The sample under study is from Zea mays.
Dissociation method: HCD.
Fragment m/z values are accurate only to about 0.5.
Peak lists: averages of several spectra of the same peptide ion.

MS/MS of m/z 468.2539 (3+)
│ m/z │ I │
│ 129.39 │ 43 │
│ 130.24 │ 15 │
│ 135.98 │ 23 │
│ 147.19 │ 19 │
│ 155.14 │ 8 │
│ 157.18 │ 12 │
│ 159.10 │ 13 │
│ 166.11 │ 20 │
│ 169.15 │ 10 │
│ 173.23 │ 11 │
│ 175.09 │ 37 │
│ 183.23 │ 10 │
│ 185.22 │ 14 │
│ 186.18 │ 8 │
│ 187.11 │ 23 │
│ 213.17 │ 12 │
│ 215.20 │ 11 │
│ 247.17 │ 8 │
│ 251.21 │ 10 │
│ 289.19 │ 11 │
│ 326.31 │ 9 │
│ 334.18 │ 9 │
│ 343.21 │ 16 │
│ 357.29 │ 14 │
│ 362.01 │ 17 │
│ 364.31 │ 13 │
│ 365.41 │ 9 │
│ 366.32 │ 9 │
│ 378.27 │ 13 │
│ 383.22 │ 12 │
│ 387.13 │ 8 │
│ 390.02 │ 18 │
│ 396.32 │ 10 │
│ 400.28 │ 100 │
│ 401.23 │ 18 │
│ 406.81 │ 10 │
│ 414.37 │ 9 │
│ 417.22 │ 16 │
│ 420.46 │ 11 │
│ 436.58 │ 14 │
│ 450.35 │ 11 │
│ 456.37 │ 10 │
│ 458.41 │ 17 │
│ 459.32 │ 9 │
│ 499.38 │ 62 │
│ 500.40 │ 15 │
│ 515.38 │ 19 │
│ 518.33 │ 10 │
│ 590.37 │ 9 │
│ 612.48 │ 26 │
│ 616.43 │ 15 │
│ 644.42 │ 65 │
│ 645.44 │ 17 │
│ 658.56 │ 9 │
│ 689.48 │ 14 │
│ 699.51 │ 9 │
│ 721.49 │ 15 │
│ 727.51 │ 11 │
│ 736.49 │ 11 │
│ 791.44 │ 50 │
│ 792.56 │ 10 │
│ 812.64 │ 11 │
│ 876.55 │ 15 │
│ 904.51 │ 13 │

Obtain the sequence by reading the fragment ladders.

The precursor at m/z 468.2539, charge 3+, has a neutral mass of 1401.740 Da.

y ladder from the C-terminus, baseline water + proton = 19.018:
y1 175.09: +156.07 = R
y3 343.21: +168.12 = tentatively A + P, order unknown
y4 400.28: +57.07 = G
y5 499.38: +99.10 = V
y6 612.48: +113.10 = L/I
Final y -> MH+: 790.27 = unidentified residues

b ladder, read from the N-terminal end, beginning with a proton (1.007):
b? 357.29: +356.28 = unidentified residues
b? 458.41: +101.12 = T
b? 515.38: +56.97 = G
b? 644.42: +129.04 = E
b? 791.44: +147.02 = a gap consistent with F, or M(+15.99)
b? 904.51: +113.07 = L/I

What the steps support is [356.28]TGE[147.02]LVG[168.12]R; they leave the rest open. Mass does not tell L from I, so L stands for either.

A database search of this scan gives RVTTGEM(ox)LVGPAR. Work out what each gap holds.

356.28 = RVT (calculated 356.217)
147.02 = M(ox) (calculated 147.035)
168.12 = PA (calculated 168.090)
Calculated mass 1401.740 Da; observed 1401.740 Da.

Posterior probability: 99%
Matched peaks: 175.09 [y1]; 343.21 [y3]; 400.28 [y4]; 499.38 [y5]; 612.48 [y6]; 357.29 [b3]; 458.41 [b4]; 515.38 [b5]; 644.42 [b6]; 791.44 [b7]; 396.32 [b7²⁺]; 904.51 [b8]; 157.18 [y1-H2O]; 401.23 [y4+i]; 500.40 [y5+i]; 645.44 [b6+i]; 792.56 [b7+i]